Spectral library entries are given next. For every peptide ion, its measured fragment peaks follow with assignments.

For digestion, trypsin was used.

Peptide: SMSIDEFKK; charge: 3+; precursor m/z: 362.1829
84.081	266	immonium K-NH3
86.096	404	immonium L/I
87.055	268	?
88.039	20	immonium D
92.424	69	?
98.060	18	?
101.107	16	immonium K
102.055	20	immonium E
104.053	191	immonium M
105.066	15	?
120.081	144	immonium F
128.107	49	?
129.102	523	y1-H2O
130.086	59	y1-NH3
143.081	999	?
146.063	20	?
147.112	83	y1
155.118	14	?
171.076	12	?
173.128	994	?
191.085	374	a2
201.123	85	?
219.080	87	b2
229.118	15	?
245.077	111	?
258.180	14	y2-NH3
275.207	89	y2
276.170	125	?
316.150	14	internal SID
392.143	18	internal DEF
422.275	61	y3
485.470	12	?
533.307	22	y4-H2O
551.318	59	y4
564.759	14	?
635.774	14	?
648.329	22	y5-H2O
666.344	263	y5
781.416	12	?
866.459	17	y7
Match confidence: 99%

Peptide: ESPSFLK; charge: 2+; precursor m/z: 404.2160
60.045	60	immonium S
70.065	999	immonium P
84.044	110	immonium E-H2O
84.081	155	immonium K-NH3
86.096	103	immonium L/I
102.055	126	a1
120.081	136	immonium F
126.045	14	?
126.055	412	?
129.102	210	y1-H2O
130.086	164	y1-NH3
136.075	16	?
144.065	32	?
147.113	302	y1
154.050	70	?
157.097	114	internal SP-CO
167.081	77	internal SP-H2O
171.076	469	?
185.092	115	internal SP
189.087	196	a2
199.071	233	b2-H2O
207.112	42	internal SF-CO
217.081	51	b2
233.164	29	?
235.107	80	internal SF
242.186	27	y2-H2O
250.118	32	?
260.196	211	y2
278.113	27	?
296.177	77	y5^2
314.149	131	internal PSF-H2O
332.160	195	internal PSF
365.144	46	?
383.156	16	b4-H2O
407.265	150	y3
417.250	82	?
445.243	51	internal PSFL
494.297	327	y4
504.282	45	?
591.349	285	y5
Match confidence: 99%

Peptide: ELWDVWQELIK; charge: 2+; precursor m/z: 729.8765
86.102	554	?
87.051	336	?
133.086	307	?
159.093	626	immonium W
197.129	267	?
215.136	622	a2
229.118	274	?
243.130	474	b2
274.185	626	?
285.079	329	?
302.109	474	?
315.157	326	?
371.190	333	internal QEL
411.193	470	b3-H2O
444.188	253	?
456.187	253	?
502.319	399	y4
526.220	326	b4-H2O
534.260	405	?
544.231	290	b4
630.390	507	y5
658.266	381	?
663.317	999	?
686.239	326	?
762.354	445	?
762.372	514	?
762.388	590	?
816.430	366	?
816.459	764	y6
875.454	771	?
915.512	728	y7
961.354	478	?
1004.484	550	?
1004.518	883	?
1030.520	369	?
1030.571	470	y8
1031.547	329	?
1056.439	355	?
1117.576	472	?
1216.616	471	y9
Match confidence: 99%